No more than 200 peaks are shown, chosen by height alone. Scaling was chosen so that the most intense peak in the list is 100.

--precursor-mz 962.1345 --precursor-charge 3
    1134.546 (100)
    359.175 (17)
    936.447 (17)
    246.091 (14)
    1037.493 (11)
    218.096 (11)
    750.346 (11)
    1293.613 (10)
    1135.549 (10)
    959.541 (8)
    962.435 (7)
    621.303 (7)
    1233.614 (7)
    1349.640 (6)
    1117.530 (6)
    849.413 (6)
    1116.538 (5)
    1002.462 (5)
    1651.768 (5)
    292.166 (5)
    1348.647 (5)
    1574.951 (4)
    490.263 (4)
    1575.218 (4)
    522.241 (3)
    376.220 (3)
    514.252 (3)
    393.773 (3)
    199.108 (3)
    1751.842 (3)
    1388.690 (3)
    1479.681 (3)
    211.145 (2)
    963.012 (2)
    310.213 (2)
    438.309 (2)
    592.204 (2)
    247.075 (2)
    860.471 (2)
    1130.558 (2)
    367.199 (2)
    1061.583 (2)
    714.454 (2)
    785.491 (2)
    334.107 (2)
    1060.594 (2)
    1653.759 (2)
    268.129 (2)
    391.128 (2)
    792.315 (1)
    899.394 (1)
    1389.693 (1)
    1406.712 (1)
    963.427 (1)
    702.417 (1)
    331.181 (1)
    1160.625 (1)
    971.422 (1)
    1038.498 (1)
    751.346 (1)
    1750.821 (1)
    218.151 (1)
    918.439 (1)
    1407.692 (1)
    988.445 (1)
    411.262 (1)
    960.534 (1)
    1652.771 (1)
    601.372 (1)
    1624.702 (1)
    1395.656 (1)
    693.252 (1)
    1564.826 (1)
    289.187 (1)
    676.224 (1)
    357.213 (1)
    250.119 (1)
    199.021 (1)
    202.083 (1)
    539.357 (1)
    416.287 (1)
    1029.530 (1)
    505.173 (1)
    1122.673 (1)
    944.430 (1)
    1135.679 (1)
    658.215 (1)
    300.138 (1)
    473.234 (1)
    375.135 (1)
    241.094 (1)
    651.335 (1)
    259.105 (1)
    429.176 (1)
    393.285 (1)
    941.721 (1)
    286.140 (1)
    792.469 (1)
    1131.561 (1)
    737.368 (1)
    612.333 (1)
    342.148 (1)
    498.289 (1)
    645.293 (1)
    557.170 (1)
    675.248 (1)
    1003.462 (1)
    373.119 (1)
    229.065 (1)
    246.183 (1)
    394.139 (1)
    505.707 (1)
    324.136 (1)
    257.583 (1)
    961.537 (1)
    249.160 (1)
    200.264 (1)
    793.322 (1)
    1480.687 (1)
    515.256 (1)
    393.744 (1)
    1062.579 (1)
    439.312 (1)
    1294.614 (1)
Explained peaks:
  218.151 y2 +AK
  289.187 y3 +A
  376.220 y4 +S
  490.263 y5 +N
  621.303 y6 +M
  750.346 y7 +E
  849.413 y8 +V
  936.447 y9 +S
  1037.493 y10 +T
  1134.546 y11 +P
  1233.614 y12 +V
  1348.647 y13 +D
  1479.681 y14 +M
  246.091 b2 +NM
  359.175 b3 +I
  522.241 b4 +Y
  860.471 b7 +KPI
  959.541 b8 +V
  1060.594 b9 +T
  473.234 y5-NH3
  918.439 y9-H2O
  1116.538 y11-H2O
  1117.530 y11-NH3
  229.065 b2-NH3
  342.148 b3-NH3
  651.335 b12-NH3++
  1388.690 b13-NH3
  218.096 a2
  331.181 a3
  199.108 int(PT)
  202.083 int(SN)
  211.145 int(PI)
  241.094 int(SNG-H2O)
  247.075 int(MD)
  259.105 int(SNG)
  268.129 int(PTS-H2O)
  286.140 int(PTS)
  292.166 int(YK)
  310.213 int(PIV)
  334.107 int(SMD)
  375.135 int(EMN)
  391.128 int(GSMD)
  411.262 int(PIVT)
  438.309 int(KPIV)
  498.289 int(PIVTS)
  514.252 int(PTSVE)
  612.333 int(PIVTSN)
  645.293 int(PTSVEM)
  439.312 int(KPIV) isotope
  515.256 int(PTSVE) isotope
  751.346 y7 isotope
  1038.498 y10 isotope
  1135.549 y11 isotope
  1349.640 y13 isotope
  1389.693 b13-NH3 isotope
  1480.687 y14 isotope
Candidate: NMIYKPIVTSNGSMDVPTSVEMNSAAK - firm
Modifications: none
Elemental formula: C122H202N32O42S3
Measured neutral mass: 2883.382 Da
Order not fixed by the main ion series: N1-M2, K5-I7, S10-S13, A26-K27

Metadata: Origin (species): Schistosoma mansoni. Sample conditions: material: esophageal fragment; time: adult, 45 days after mouse infection. The digestion used trypsin.